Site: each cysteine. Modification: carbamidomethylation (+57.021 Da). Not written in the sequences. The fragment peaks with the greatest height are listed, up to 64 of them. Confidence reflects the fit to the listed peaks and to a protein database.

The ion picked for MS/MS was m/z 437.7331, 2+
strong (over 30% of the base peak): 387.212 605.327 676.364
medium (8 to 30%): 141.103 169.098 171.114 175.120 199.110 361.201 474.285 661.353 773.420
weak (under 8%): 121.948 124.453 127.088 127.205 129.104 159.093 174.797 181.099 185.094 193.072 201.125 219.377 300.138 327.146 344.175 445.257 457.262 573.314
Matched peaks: 175.12 y1, 361.20 y2, 474.29 y3, 605.33 y4, 676.36 y5, 773.42 y6, 387.21 y6²⁺, 199.11 b2, 344.18 y2-NH3, 457.26 y3-NH3, 181.10 b2-H2O, 171.11 a2, 141.10 int PA-CO, 169.10 int PA, 300.14 int PAM, 159.09 imm W
Interpretation: TPAMLWR - confident
Formula: C40H63N11O9S
Precursor mass error: -1.7 ppm
Intensity explained: 83%
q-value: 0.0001
Observed mass: 873.452 Da
Residues whose order the peaks leave open: none

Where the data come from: Sample species: Trichoplusia ni. Sample conditions: strain: High Five cells; material: purified recombinant human UBR4/KCMF1/CALM1 complex with copurified insect proteins; extract: HisTrap affinity and size-exclusion purification. The digestion used trypsin. Setup: Orbitrap Exploris 480, HCD.